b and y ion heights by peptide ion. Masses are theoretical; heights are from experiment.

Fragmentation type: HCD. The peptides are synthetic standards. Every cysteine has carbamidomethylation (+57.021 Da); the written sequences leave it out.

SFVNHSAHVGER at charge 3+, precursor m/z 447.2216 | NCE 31
175.119 [531] [y1]
235.108 [463] [b2]
299.159 [181] [y5^2]
361.183 [489] [y3]
378.193 [127] [y7^2]
446.723 [1000] [y8^2]
460.251 [457] [y4]
503.744 [912] [y9^2]
553.279 [885] [y10^2]
597.310 [293] [y5]
626.813 [138] [y11^2]
668.347 [301] [y6]
755.379 [564] [y7]
892.438 [95] [y8]

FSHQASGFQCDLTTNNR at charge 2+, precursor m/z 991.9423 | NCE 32
175.119 [244] [y1]
235.108 [23] [b2]
289.162 [165] [y2]
372.167 [993] [b3]
403.205 [220] [y3]
500.225 [778] [b4]
504.252 [366] [y4]
571.262 [529] [b5]
605.300 [400] [y5]
658.294 [184] [b6]
715.316 [119] [b7]
718.384 [713] [y6]
806.363 [17] [y14^2]
833.411 [169] [y7]
862.384 [129] [b8]
874.892 [184] [y15^2]
918.408 [25] [y16^2]
990.443 [96] [b9]
993.442 [1000] [y8]
1121.500 [256] [y9]
1265.500 [54] [b11]
1268.569 [115] [y10]
1325.590 [289] [y11]
1378.584 [42] [b12]
1412.622 [403] [y12]
1483.659 [411] [y13]
1611.718 [154] [y14]

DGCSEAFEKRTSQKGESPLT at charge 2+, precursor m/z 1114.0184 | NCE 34
120.066 [8] [y1]
173.056 [55] [b2]
233.150 [185] [y2]
330.202 [1000] [y3]
333.086 [437] [b3]
417.234 [379] [y4]
420.118 [80] [b4]
549.161 [142] [b5]
603.298 [62] [y6]
620.198 [181] [b6]
666.367 [57] [y12^2]
730.889 [35] [y13^2]
731.393 [280] [y7]
748.825 [36] [b13^2]
767.266 [74] [b7]
804.423 [93] [y14^2]
812.873 [333] [b14^2]
839.942 [179] [y15^2]
841.384 [131] [b15^2]
859.452 [39] [y8]
896.309 [55] [b8]
904.463 [57] [y16^2]
905.905 [379] [b16^2]
946.484 [53] [y9]
947.979 [71] [y17^2]
949.421 [634] [b17^2]
997.947 [191] [b18^2]
1027.994 [39] [y18^2]
1047.532 [107] [y10]
1054.489 [577] [b19^2]
1056.505 [427] [y19^2]
1180.505 [67] [b10]
1203.633 [115] [y11]
1281.553 [22] [b11]
1331.728 [90] [y12]
1460.770 [13] [y13]

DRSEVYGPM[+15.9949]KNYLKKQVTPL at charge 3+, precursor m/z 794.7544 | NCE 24
229.155 [1000] [y2]
272.135 [22] [b2]
330.202 [134] [y3]
488.210 [23] [b4]
587.278 [42] [b5]
590.277 [15] [b10^2]
602.358 [27] [y10^2]
647.298 [70] [b11^2]
728.830 [57] [b12^2]
750.342 [71] [b6]
785.372 [72] [b13^2]
807.363 [173] [b7]
813.519 [33] [y7]
849.419 [64] [b14^2]
913.467 [40] [b15^2]
977.496 [58] [b16^2]
1027.030 [173] [b17^2]
1051.451 [36] [b9]
1056.064 [67] [y18^2]
1077.554 [580] [b18^2]
1179.546 [31] [b10]
1203.710 [47] [y10]

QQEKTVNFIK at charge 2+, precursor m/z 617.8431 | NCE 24
147.113 [875] [y1]
257.124 [464] [b2]
260.197 [559] [y2]
386.167 [150] [b3]
407.265 [248] [y3]
488.248 [267] [b8^2]
521.308 [219] [y4]
544.790 [256] [b9^2]
553.814 [148] [y9^2]
721.424 [710] [y6]
849.519 [285] [y7]
975.489 [224] [b8]
978.562 [1000] [y8]
1088.573 [242] [b9]

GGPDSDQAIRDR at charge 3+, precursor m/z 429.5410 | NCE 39
115.050 [91] [b2]
175.119 [599] [y1]
212.103 [26] [b3]
223.627 [6] [y3^2]
280.169 [24] [y4^2]
290.146 [84] [y2]
315.688 [51] [y5^2]
379.717 [638] [y6^2]
437.230 [112] [y7^2]
446.247 [10] [y3]
480.746 [805] [y8^2]
538.260 [1000] [y9^2]
559.331 [13] [y4]
586.786 [70] [y10^2]
630.368 [20] [y5]

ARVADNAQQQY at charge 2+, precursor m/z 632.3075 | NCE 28
182.081 [161] [y1]
228.146 [48] [b2]
310.140 [203] [y2]
314.164 [26] [b6^2]
327.214 [50] [b3]
349.683 [155] [b7^2]
398.251 [201] [b4]
413.712 [203] [b8^2]
438.198 [87] [y3]
477.741 [293] [b9^2]
513.278 [220] [b5]
541.771 [259] [b10^2]
566.257 [15] [y4]
627.321 [374] [b6]
637.294 [13] [y5]
698.358 [449] [b7]
751.337 [7] [y6]
826.417 [1000] [b8]
866.364 [18] [y7]
954.475 [677] [b9]
1036.469 [9] [y9]
1082.534 [82] [b10]

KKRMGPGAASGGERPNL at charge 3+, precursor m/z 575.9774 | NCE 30
129.102 [188] [b2^2]
132.102 [31] [y1]
246.145 [11] [y2]
257.197 [13] [b2]
343.198 [66] [y3]
349.710 [76] [b6^2]
371.696 [20] [y7^2]
378.221 [69] [b7^2]
413.739 [506] [b8^2]
415.212 [108] [y8^2]
449.258 [1000] [b9^2]
450.730 [49] [y9^2]
492.774 [632] [b10^2]
499.299 [53] [y4]
521.285 [203] [b11^2]
544.339 [15] [b4]
549.795 [61] [b12^2]
563.286 [54] [y12^2]
601.360 [36] [b5]
614.317 [37] [b13^2]
628.341 [63] [y5]
685.363 [251] [y6]
692.367 [84] [b14^2]
735.368 [142] [y15^2]
742.384 [651] [y7]
755.435 [34] [b7]
797.915 [44] [b16^2]
799.415 [379] [y16^2]
826.472 [148] [b8]
829.416 [776] [y8]
897.509 [111] [b9]
900.453 [226] [y9]
971.490 [31] [y10]
1028.512 [34] [y11]

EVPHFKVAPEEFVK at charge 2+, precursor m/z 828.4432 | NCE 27
147.113 [58] [y1]
229.118 [35] [b2]
246.181 [52] [y2]
393.250 [37] [y3]
463.230 [42] [b4]
522.292 [32] [y4]
610.298 [47] [b5]
632.322 [22] [b11^2]
665.861 [60] [y11^2]
705.856 [82] [b12^2]
714.388 [1000] [y12^2]
738.393 [26] [b6]
748.388 [105] [y6]
755.390 [41] [b13^2]
763.922 [56] [y13^2]
819.425 [566] [y7]
837.462 [17] [b7]
908.499 [46] [b8]
918.493 [107] [y8]
1046.588 [122] [y9]
1193.656 [122] [y10]
1263.637 [17] [b11]
1330.715 [32] [y11]
1410.705 [18] [b12]
1427.768 [28] [y12]

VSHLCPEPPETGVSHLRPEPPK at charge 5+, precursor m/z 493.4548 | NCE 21
147.113 [8] [y1]
299.144 [17] [b5^2]
324.167 [15] [b3]
341.218 [31] [y3]
347.671 [42] [b6^2]
412.192 [248] [b7^2]
437.251 [19] [b4]
439.914 [10] [y12^3]
460.718 [29] [b8^2]
515.279 [209] [y14^3]
530.799 [17] [y9^2]
547.630 [1000] [y15^3]
597.281 [135] [b5]
608.844 [14] [y11^2]
622.995 [31] [y17^3]
659.367 [24] [y12^2]
772.415 [19] [y14^2]
820.941 [8] [y15^2]
823.377 [59] [b7]